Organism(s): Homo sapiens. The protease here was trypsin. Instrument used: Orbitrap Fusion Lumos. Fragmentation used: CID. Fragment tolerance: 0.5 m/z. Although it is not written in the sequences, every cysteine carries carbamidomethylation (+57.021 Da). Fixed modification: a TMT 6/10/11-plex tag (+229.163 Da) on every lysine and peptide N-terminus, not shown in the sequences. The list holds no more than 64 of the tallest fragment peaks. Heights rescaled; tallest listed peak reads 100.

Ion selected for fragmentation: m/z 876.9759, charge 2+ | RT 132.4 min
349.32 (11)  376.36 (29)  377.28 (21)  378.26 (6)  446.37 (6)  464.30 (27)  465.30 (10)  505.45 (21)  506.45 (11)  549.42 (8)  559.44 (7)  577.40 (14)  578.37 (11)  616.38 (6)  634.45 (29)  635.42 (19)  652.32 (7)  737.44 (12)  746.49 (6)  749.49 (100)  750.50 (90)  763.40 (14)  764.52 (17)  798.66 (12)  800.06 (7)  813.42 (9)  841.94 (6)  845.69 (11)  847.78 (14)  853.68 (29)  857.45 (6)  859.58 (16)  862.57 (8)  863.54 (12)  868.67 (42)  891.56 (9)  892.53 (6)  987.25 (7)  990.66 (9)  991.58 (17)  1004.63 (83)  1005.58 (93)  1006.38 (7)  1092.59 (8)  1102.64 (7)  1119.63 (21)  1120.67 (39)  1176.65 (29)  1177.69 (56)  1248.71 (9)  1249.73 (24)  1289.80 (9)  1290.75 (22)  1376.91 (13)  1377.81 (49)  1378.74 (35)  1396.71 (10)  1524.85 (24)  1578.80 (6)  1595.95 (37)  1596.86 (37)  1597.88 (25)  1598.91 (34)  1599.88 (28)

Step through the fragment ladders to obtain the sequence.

From precursor m/z 876.9759 and charge 2+, the neutral mass comes to 1751.937 Da.

y series from the C-terminal end, starting value H2O + H+ (19.018):
y1 376.36: +357.34 = K(+229.16)
y2 505.45: +129.09 = E
y4 763.40: +257.95 = perhaps E + E
y5 891.56: +128.16 = Q
y6 1004.63: +113.07 = L/I
y8 1176.65: +172.02 = a gap (could be A + T, or D + G, in either order)
y9 1289.80: +113.15 = L/I
y10 1376.91: +87.11 = S
Mass difference, last y ion to MH+: 376.03 = F with the terminal +229.16

The b series is read from the N-terminus and starts from a proton (1.007):
b1 377.28: +376.27 = F with the terminal +229.16
b2 464.30: +87.02 = S
b3 577.40: +113.10 = L/I
b5 749.49: +172.09 = a gap (could be A + T, or D + G, in either order)
b6 862.57: +113.08 = L/I
b7 990.66: +128.09 = Q
b9 1248.71: +258.05 = perhaps E + E
b10 1377.81: +129.10 = E
Remainder from the last b ion to MH+ minus water: 357.12 = K(+229.16)

Sequence with mass gaps: FSL<gap 172.09>LQ<gap 258.05>EK. Read L as L or I.

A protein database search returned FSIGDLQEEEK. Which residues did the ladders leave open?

The gap of 172.09 is GD, calculated 172.048.
The gap of 258.05 is EE, calculated 258.085.
Peptide mass: 1751.935 Da (calculated).

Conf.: secure
Fragment ions: 376.36 y1 | 505.45 y2 | 763.40 y4 | 891.56 y5 | 1004.63 y6 | 1176.65 y8 | 1289.80 y9 | 1376.91 y10 | 377.28 b1 | 464.30 b2 | 577.40 b3 | 749.49 b5 | 862.57 b6 | 990.66 b7 | 1248.71 b9 | 1377.81 b10 | 746.49 y4-NH3 | 446.37 b2-H2O | 559.44 b3-H2O | 349.32 a1 | 549.42 a3 | 634.45 y3 or b4 | 1119.63 y7 or b8 | 378.26 b1 M+1 | 465.30 b2 M+1 | 892.53 y5 M+1 | 1378.74 b10 M+1